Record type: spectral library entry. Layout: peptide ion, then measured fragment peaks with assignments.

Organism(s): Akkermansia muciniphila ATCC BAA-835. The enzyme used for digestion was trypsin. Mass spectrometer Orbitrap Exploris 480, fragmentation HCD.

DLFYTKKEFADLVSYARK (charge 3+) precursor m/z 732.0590
'1310.681','12'; '1209.637','15'; '1154.645','10'; '1138.593','16'; '1097.602','22'; '1096.575','8'; '1041.552','35'; '1041.060','21';
'1039.525','34'; '1022.550','8' y9; '983.516','14' y16^2; '956.007','11'; '951.530','18' y8; '944.477','8'; '938.474','15'; '912.479','11';
'909.995','17' y15^2; '892.465','8'; '889.149','9'; '874.480','31'; '851.467','23'; '846.464','8'; '836.496','16' y7; '828.461','14' y14^2;
'823.450','20'; '813.448','19'; '799.398','10'; '777.933','10' y13^2; '723.414','38' y6; '714.386','12'; '710.369','21'; '694.371','9';
'688.363','9'; '679.837','11' b11^2; '678.358','13'; '656.354','9'; '624.346','64' y5; '601.297','14'; '581.321','12'; '537.317','12' y4;
'530.256','30'; '496.254','9'; '471.248','8'; '390.134','22'; '376.187','15' b3; '358.161','19'; '340.149','10'; '283.142','12';
'265.632','9'; '261.091','39'; '259.092','9'; '233.095','41'; '229.118','49' b2; '212.103','10'; '201.123','100' a2; '188.074','17';
'186.123','15'; '183.113','9'; '169.134','10'; '136.076','8' immonium Y; '129.102','75' y1-H2O; '120.081','42' immonium F; '104.053','47'; '102.055','10' immonium E
Match confidence: 99%

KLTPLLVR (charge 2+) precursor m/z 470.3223
'827.443','21'; '821.531','5'; '811.540','63' y7; '808.423','4'; '793.537','5'; '765.372','5'; '756.407','26'; '753.369','11';
'713.456','19'; '698.456','99' y6; '680.445','5' y6-H2O; '661.374','4'; '654.428','14'; '643.322','94'; '641.392','5'; '606.301','15';
'597.408','100' y5; '588.346','9'; '572.281','7'; '546.268','12'; '461.811','12' prec-NH3^2; '461.311','10' prec-H2O^2; '460.781','8'; '454.272','4';
'452.805','4'; '447.717','4'; '418.175','92'; '387.272','5' y3; '378.708','8'; '360.243','5'; '357.230','6'; '349.732','6' y6^2;
'343.234','8' b3; '326.208','4' b3-NH3; '322.165','17'; '321.121','6'; '307.212','5'; '306.161','7'; '299.207','7' y5^2; '289.133','5';
'281.198','4'; '272.107','13'; '242.186','14' b2; '226.154','12'; '225.160','6' b2-NH3; '224.176','7' b2-H2O; '209.092','9'; '208.108','8';
'197.165','11'; '185.128','64'; '181.097','11'; '175.119','16' y1; '161.074','7'; '159.092','12'; '157.134','24'; '147.113','7';
'136.076','5'; '129.102','85'; '120.081','6'; '113.071','12'; '110.071','7'; '104.053','4'; '101.107','8' a1; '101.071','6'
Match confidence: 99%

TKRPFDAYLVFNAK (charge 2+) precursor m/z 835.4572
'1524.803','14'; '1453.764','27' b12 13C; '1452.763','24' b12; '1339.722','41' b11 13C; '1338.720','38' b11; '1327.748','100'; '1310.727','19' a11; '1284.665','21' y11;
'1230.703','11'; '1191.653','85' b10; '1163.658','36' a10; '1131.623','31'; '1110.602','12'; '1092.583','67' b9; '1064.591','19' a9; '979.497','36' b8;
'979.064','11'; '929.560','11'; '925.518','28' y8; '827.445','68' prec-NH3^2 13C; '826.947','53' prec-NH3^2; '826.458','15' prec-H2O^2; '818.431','16'; '817.429','14';
'813.946','19'; '813.447','17'; '762.904','32' b13^2 13C; '762.402','24' b13^2; '745.399','66' b6; '727.386','25' b6-H2O; '726.884','19' b12^2; '719.896','36';
'719.401','26'; '669.864','22' b11^2; '664.377','33'; '635.289','25'; '596.329','43' b10^2; '582.332','13'; '578.330','29' y5; '546.795','56' b9^2;
'532.798','17'; '490.254','18' b8^2; '479.261','85' y4; '462.236','23' y4-NH3; '459.328','12'; '386.252','33' b3; '344.157','27'; '332.193','56' y3;
'327.130','11'; '315.166','32' y3-NH3; '294.156','18'; '262.118','19' FN internal; '233.124','12'; '218.150','68' y2; '216.098','32'; '200.139','11' y2-H2O;
'175.119','13'; '147.113','45' y1; '136.076','18' immonium Y; '130.086','19' y1-NH3; '129.102','69' y1-H2O; '120.081','37' immonium F; '110.071','16'; '101.071','37'
Match confidence: 99%

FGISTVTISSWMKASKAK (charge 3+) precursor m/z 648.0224
'1337.723','18' y12; '1236.676','14' y11; '1125.586','5'; '1123.593','45' y10; '1105.593','4'; '1036.560','17' y9; '977.479','6'; '949.529','10' y8;
'910.510','4'; '906.447','5'; '897.994','29' y17^2; '877.422','4'; '869.482','15' y16^2; '812.940','100' y15^2; '804.436','10' y15-H2O^2 13C; '803.934','9' y15-H2O^2;
'794.933','4'; '786.416','14'; '769.424','35' y14^2; '763.451','12' y7; '760.421','5' y14-H2O^2; '739.356','6'; '718.900','30' y13^2; '669.366','50' y12^2;
'660.361','6' y12-H2O^2; '642.343','5' prec-NH3^3; '635.333','16'; '634.831','9'; '632.411','9' y6; '618.842','12' y11^2; '587.313','5' b6-H2O; '562.300','14' y10^2;
'553.300','4'; '507.285','4'; '504.314','9' y5; '488.248','4' b5-H2O; '484.278','7'; '433.276','6' y4; '405.213','6' b4; '400.266','6';
'389.203','9' STVT internal; '387.202','5' b4-H2O; '371.192','12'; '318.181','9' b3; '302.172','5' IST internal; '284.161','5' IST-H2O internal; '270.144','9'; '258.146','4' GIS internal;
'218.150','9' y2; '215.139','4' TI internal; '205.097','30' b2; '201.123','15' y2-NH3; '189.087','4' ST internal; '187.144','7' TI-CO internal; '177.102','10' a2; '173.128','9';
'171.113','4' GI internal; '147.113','7' y1; '143.118','8' GI-CO internal; '129.102','19' y1-H2O; '120.081','76' immonium F; '110.071','8'; '104.053','4' immonium M; '102.055','4'
Match confidence: 99%

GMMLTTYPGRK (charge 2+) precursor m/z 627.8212
'1126.538','11'; '1067.559','8'; '1066.574','17' y9; '1010.532','71'; '1009.526','30'; '982.537','41'; '981.538','18'; '955.430','10';
'938.480','10'; '935.532','41' y8; '923.414','7'; '903.470','11'; '902.476','10'; '897.450','27'; '896.446','18'; '833.426','39';
'822.447','100' y7; '807.438','15'; '805.421','12' y7-NH3; '783.361','8'; '763.372','10'; '721.399','53' y6; '718.376','8'; '717.362','23';
'700.366','7'; '694.353','21'; '642.358','18'; '620.354','29' y5; '618.810','33' prec-H2O^2; '618.301','13'; '610.307','8'; '597.800','23';
'593.299','12'; '591.798','13'; '533.791','11' y9^2; '529.238','18'; '468.272','11' y8^2; '457.289','43' y4; '435.230','14'; '434.728','10';
'415.219','18'; '343.210','8' y3-NH3; '331.220','18'; '320.110','36' b3; '282.181','9'; '275.088','18'; '254.187','13'; '244.165','63';
'226.155','11'; '217.137','9'; '215.140','11'; '189.069','21' b2; '187.144','38'; '175.119','23'; '161.074','13' a2; '147.113','21' y1;
'141.102','35'; '136.075','18' immonium Y; '130.086','9' y1-NH3; '129.102','69' y1-H2O; '113.071','13'; '110.071','29'; '104.053','39' immonium M; '101.071','9'
Match confidence: 99%